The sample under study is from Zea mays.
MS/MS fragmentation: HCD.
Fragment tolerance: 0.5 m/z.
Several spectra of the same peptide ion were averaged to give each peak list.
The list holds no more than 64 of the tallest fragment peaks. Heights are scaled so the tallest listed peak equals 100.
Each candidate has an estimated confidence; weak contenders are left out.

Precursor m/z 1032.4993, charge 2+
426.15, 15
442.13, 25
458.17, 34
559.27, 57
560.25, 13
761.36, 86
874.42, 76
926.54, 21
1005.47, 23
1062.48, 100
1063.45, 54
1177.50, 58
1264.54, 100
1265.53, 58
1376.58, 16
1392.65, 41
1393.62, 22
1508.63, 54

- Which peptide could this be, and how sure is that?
  LVSGTVDQSDGMLSDDVVAR
ID confidence: 99%
Alternatives: none found

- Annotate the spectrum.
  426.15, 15 [y4-H2O]
442.13, 25 [none]
458.17, 34 [b5]
559.27, 57 [y5]
560.25, 13 [y5 isotope]
761.36, 86 [y7]
874.42, 76 [y8]
926.54, 21 [y18 2+]
1005.47, 23 [y9]
1062.48, 100 [y10]
1063.45, 54 [y10 isotope]
1177.50, 58 [y11]
1264.54, 100 [y12]
1265.53, 58 [y12 isotope]
1376.58, 16 [none]
1392.65, 41 [y13]
1393.62, 22 [y13 isotope]
1508.63, 54 [none]

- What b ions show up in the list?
  b5.

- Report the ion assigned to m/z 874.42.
  The peak at m/z 874.42 is the ion y8, which here means the last 8 residues (LSDDVVAR), charge 1+.

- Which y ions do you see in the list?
  y5, y7, y8, y9, y10, y11, y12, y13 and y18.